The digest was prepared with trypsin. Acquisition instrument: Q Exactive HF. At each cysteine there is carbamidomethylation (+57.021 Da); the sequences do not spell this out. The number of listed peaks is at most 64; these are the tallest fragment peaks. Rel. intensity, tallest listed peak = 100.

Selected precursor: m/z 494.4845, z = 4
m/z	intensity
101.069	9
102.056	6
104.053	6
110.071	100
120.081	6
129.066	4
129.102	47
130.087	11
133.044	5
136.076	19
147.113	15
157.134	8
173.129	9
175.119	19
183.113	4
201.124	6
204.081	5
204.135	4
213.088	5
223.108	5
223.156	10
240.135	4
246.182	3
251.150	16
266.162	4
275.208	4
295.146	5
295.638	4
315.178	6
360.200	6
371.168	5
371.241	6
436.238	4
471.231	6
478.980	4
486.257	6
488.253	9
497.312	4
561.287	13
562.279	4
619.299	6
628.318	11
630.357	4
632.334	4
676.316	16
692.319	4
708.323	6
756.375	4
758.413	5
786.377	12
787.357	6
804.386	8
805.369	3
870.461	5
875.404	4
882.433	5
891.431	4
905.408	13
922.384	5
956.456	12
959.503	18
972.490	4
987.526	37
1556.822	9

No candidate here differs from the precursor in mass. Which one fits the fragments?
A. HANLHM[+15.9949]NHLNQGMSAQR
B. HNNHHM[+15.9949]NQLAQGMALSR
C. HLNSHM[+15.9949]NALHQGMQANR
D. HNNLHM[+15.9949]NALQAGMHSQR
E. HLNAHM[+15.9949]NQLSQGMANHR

The answer is C, HLNSHM[+15.9949]NALHQGMQANR.

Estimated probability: 90%
Runners-up: HLNSHMNALH[+15.9949]QGMQANR, probability 5%
Peak assignments for the leading candidate: immonium H (110.071); y1 (175.119); b2 (251.150); y6 (676.316); a2 (223.156); y4 (488.253); y7 (804.386); y7-NH3 (787.357); y3 (360.200); y5 (619.299); immonium M (104.053); b5^2 (295.146)